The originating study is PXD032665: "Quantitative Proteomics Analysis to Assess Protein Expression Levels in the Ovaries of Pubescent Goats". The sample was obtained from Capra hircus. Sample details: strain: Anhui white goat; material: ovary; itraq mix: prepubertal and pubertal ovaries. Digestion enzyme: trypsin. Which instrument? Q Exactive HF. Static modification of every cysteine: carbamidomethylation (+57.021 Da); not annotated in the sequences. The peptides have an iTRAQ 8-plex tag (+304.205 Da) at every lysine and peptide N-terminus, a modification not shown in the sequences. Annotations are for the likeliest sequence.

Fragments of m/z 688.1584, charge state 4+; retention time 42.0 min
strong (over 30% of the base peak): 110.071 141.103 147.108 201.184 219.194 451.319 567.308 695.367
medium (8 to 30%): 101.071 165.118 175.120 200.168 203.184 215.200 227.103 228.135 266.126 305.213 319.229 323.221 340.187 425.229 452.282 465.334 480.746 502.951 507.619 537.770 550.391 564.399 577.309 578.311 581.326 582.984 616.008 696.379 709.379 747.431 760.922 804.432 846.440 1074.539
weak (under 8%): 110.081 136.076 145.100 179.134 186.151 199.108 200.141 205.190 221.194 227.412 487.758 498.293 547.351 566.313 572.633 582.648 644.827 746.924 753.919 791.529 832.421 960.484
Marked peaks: none
Peptide: not identified